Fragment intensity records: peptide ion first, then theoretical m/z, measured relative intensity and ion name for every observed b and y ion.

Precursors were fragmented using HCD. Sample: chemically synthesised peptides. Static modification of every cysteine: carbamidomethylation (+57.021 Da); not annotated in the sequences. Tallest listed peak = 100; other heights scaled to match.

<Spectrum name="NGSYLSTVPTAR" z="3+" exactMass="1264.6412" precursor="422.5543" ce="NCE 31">
<Mz>172.072 175.119 222.632 246.156 259.104 347.204 422.167 444.257 535.251 543.325 644.373</Mz>
<ab>12 35 3 7 14 3 12 100 8 7 5</ab>
<label>"b2" "y1" "y4^2" "y2" "b3" "y3" "b4" "y4" "b5" "y5" "y6"</label>
</Spectrum>

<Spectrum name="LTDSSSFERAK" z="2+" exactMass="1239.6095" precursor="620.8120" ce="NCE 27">
<Mz>147.113 215.139 330.166 374.251 417.198 456.233 503.294 513.746 564.270 650.362 737.394 824.426 911.458 1026.485 1094.511 1127.533</Mz>
<ab>15 36 11 9 9 17 9 49 81 12 28 31 36 100 7 21</ab>
<label>"y1" "b2" "b3" "y3" "b4" "y8^2" "y4" "y9^2" "y10^2" "y5" "y6" "y7" "y8" "y9" "b10" "y10"</label>
</Spectrum>

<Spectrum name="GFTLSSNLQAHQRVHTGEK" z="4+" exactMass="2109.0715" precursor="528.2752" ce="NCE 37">
<Mz>147.113 205.097 276.155 276.156 333.177 335.680 434.225 477.759 546.289 581.807 645.837 670.352 702.379 759.400 802.916 846.432 1091.570 1162.608</Mz>
<ab>100 35 12 12 34 12 47 13 30 48 36 16 40 34 33 58 13 12</ab>
<label>"y1" "b2" "y2" "y7^3" "y3" "y6^2" "y4" "y8^2" "y9^2" "y10^2" "y11^2" "y6" "y12^2" "y13^2" "y14^2" "y15^2" "y9" "y10"</label>
</Spectrum>

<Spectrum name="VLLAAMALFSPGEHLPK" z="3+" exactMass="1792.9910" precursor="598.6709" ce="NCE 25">
<Mz>147.113 213.160 244.166 326.244 357.250 389.216 397.281 432.732 468.318 494.309 506.267 562.809 663.847 670.396 680.373 699.366 719.382 734.884 777.425 783.480 791.427 847.969 864.457 1011.526 1124.610 1195.647</Mz>
<ab>4 65 22 16 4 10 4 8 4 4 8 8 14 7 2 30 5 45 30 6 100 13 24 24 9 7</ab>
<label>"y1" "b2" "y2" "b3" "y3" "y7^2" "b4" "y8^2" "b5" "y4" "y9^2" "y10^2" "y12^2" "b7" "y6" "y13^2" "b14^2" "y14^2" "y7" "b8" "y15^2" "y16^2" "y8" "y9" "y10" "y11"</label>
</Spectrum>

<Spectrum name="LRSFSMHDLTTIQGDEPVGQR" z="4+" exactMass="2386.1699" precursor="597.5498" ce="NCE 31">
<Mz>175.119 278.664 360.199 459.267 487.729 544.271 556.320 594.795 645.319 685.363 722.365 765.890 800.390 851.914 857.411 859.424 916.436</Mz>
<ab>17 37 36 22 45 30 100 23 27 20 7 6 6 17 32 14 6</ab>
<label>"y1" "y5^2" "y3" "y4" "b8^2" "b9^2" "y5" "b10^2" "b11^2" "y6" "b6" "b13^2" "y7" "b15^2" "y8" "b7" "b16^2"</label>
</Spectrum>

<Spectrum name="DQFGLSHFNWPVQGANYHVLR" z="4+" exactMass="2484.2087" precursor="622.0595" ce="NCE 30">
<Mz>175.119 244.093 262.669 288.203 344.200 387.271 391.161 401.222 418.563 436.741 448.183 465.251 480.590 523.738 524.330 529.281 561.267 578.815 613.313 616.778 627.341 642.324 665.304 680.018 687.394 699.026 720.381 748.048 777.402 801.437 850.936 872.474 929.495 1046.469 1057.554 1156.622 1185.598 1232.548 1253.675</Mz>
<ab>12 100 5 11 3 12 6 7 26 4 2 21 4 1 18 28 2 14 8 2 74 10 1 3 11 27 13 36 3 18 4 8 53 11 43 6 6 4 6</ab>
<label>"y1" "b2" "y4^2" "y2" "y5^2" "y3" "b3" "y6^2" "y11^3" "y7^2" "b4" "y8^2" "y12^3" "b9^2" "y4" "y9^2" "b5" "y10^2" "y15^3" "b10^2" "y11^2" "y16^3" "b11^2" "y17^3" "y5" "y18^3" "y12^2" "y19^3" "y13^2" "y6" "y14^2" "y7" "y8" "b9" "y9" "y10" "y20^2" "b10" "y11"</label>
</Spectrum>

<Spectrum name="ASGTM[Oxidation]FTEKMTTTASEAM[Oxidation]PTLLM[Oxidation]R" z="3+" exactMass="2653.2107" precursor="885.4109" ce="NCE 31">
<Mz>159.076 175.119 317.146 322.154 373.715 435.238 464.181 548.323 601.265 611.249 649.370 702.313 746.423 893.458 964.495 1093.538 1100.475 1180.570 1201.523</Mz>
<ab>4 17 5 5 16 7 4 4 5 4 5 5 100 20 20 8 6 9 8</ab>
<label>"b2" "y1" "b4" "y2" "y6^2" "y3" "b5" "y4" "b11^2" "b6" "y5" "b13^2" "y6" "y7" "y8" "y9" "b10" "y10" "b11"</label>
</Spectrum>

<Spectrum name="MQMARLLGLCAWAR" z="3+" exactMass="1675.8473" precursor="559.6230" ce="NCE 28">
<Mz>175.119 216.621 246.156 252.140 260.106 309.646 332.155 366.188 388.697 391.147 417.208 422.730 432.235 451.241 473.750 503.272 507.783 587.798 608.343 618.285 623.317 643.861 663.303 709.381 731.369 773.411 776.387 833.409 844.453 901.475 946.493 1014.559 1059.577 1174.589 1245.626</Mz>
<ab>2 1 2 1 16 2 4 3 1 1 1 1 5 2 1 9 1 1 2 1 1 18 15 100 4 35 2 9 2 6 1 3 1 1 1</ab>
<label>"y1" "y3^2" "y2" "y4^2" "b2" "b5^2" "y5^2" "b6^2" "y6^2" "b3" "y7^2" "b7^2" "y3" "b8^2" "y8^2" "y4" "b9^2" "b10^2" "y10^2" "b5" "b11^2" "y11^2" "y5" "y12^2" "b6" "y13^2" "y6" "y7" "b7" "b8" "y8" "b9" "y9" "b10" "b11"</label>
</Spectrum>

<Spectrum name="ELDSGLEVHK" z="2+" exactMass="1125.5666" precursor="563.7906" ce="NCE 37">
<Mz>147.113 243.134 284.172 313.187 341.698 358.161 383.240 385.214 442.727 445.193 499.269 502.214 512.283 615.298 625.367 682.388 744.341 769.420 884.447 980.468 997.531</Mz>
<ab>19 16 100 3 6 3 32 15 5 1 1 13 27 1 13 33 1 30 38 1 2</ab>
<label>"y1" "b2" "y2" "y5^2" "y6^2" "b3" "y3" "y7^2" "y8^2" "b4" "y9^2" "b5" "y4" "b6" "y5" "y6" "b7" "y7" "y8" "b9" "y9"</label>
</Spectrum>

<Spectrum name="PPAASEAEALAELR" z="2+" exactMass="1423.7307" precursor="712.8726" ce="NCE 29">
<Mz>175.119 195.113 266.150 288.203 337.187 417.246 424.219 488.283 553.262 601.367 615.820 624.299 664.346 672.404 753.341 801.446 824.378 872.484 937.463 1001.526 1008.500 1088.558 1137.542 1159.595 1230.632 1250.626 1327.685</Mz>
<ab>9 6 12 33 16 4 6 8 7 6 1 4 100 14 6 11 3 17 3 8 2 16 8 14 15 1 14</ab>
<label>"y1" "b2" "b3" "y2" "b4" "y3" "b5" "y4" "b6" "y5" "y12^2" "b7" "y13^2" "y6" "b8" "y7" "b9" "y8" "b10" "y9" "b11" "y10" "b12" "y11" "y12" "b13" "y13"</label>
</Spectrum>